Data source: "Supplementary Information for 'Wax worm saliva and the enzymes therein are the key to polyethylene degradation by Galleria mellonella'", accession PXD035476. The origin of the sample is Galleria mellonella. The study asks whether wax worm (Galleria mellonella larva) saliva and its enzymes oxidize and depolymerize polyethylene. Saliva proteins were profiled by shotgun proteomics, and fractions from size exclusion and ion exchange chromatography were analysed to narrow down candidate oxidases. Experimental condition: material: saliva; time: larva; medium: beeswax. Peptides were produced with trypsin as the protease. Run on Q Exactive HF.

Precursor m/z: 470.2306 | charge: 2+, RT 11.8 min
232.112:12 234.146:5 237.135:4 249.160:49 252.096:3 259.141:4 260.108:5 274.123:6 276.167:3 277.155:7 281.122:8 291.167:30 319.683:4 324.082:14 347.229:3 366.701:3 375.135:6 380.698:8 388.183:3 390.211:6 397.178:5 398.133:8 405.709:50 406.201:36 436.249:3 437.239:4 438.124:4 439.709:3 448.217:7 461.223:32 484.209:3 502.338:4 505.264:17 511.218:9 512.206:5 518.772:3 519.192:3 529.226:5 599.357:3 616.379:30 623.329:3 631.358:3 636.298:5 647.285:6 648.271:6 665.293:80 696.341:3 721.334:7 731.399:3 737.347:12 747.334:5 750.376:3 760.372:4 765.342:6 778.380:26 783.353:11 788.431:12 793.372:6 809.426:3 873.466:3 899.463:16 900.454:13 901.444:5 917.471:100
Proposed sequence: EGDNLITR with a sodium ion in place of a proton (+21.982 Da) (unlocalised)
Probability: 75%
Also possible: something unlisted (prob. 25%)
Precursor neutral mass: 938.447 Da
Peak labels: 276.167 (y2), 502.338 (y4), 616.379 (y5), 731.399 (y6), 788.431 (y7), 324.082 (b3), 438.124 (b4), 765.342 (b7), 259.141 (y2-17), 599.357 (y5-17), 747.334 (b7-18), 737.347 (a7), 461.223 (precursor-18^2)